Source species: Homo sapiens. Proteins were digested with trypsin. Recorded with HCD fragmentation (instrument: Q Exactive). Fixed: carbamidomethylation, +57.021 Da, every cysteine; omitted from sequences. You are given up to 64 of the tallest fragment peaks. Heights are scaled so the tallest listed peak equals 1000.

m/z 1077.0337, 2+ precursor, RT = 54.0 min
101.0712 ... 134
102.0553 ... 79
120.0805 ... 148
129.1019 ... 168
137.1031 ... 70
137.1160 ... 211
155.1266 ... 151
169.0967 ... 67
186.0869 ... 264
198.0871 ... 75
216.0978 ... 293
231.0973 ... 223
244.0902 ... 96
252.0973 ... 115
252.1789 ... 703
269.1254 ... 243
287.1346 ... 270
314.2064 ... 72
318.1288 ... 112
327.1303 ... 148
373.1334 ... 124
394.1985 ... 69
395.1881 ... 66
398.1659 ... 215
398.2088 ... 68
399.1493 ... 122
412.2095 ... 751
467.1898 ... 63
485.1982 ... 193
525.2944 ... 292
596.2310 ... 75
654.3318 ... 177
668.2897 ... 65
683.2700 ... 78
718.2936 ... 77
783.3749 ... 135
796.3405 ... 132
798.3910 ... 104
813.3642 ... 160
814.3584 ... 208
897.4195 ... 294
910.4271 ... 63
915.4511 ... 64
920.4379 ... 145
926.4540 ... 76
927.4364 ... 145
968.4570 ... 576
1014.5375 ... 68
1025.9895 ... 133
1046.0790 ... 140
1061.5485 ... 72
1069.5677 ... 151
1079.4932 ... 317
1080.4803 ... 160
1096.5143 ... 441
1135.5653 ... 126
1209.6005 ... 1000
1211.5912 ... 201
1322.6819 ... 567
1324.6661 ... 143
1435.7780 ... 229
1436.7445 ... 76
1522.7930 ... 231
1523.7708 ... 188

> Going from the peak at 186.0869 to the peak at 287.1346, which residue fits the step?
The spacing of 101.0477 matches threonine (T), whose residue mass is 101.0477.

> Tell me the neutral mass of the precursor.
Subtract 1.00728 from the m/z and multiply the result by 2: 2152.053 Da.

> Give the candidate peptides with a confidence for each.
ANTESQSLILQANEELCPK[Label:13C(6)15N(2)] (confident, 99%)

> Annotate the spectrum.
101.07 imm Q
102.06 imm E
137.12 y1-H2O
155.13 y1
186.09 b2
198.09 internal NT-H2O
216.10 internal NT
231.10 internal TE
244.09 internal NE
252.18 y2
269.13 b3-H2O
287.13 b3
314.21 internal SLI
318.13 internal TES
373.13 internal NEE
394.20 y3-H2O
398.17 b4-H2O
399.15 b4-NH3
412.21 y3
485.20 b5-H2O
525.29 y4
654.33 y5
718.29 b7
783.37 y6
813.36 b8-H2O
814.36 b8-NH3
897.42 y7
926.45 b9-H2O
927.44 b9-NH3
968.46 y8
1079.49 y9-NH3
1096.51 y9
1209.60 y10
1322.68 y11
1435.78 y12
1522.79 y13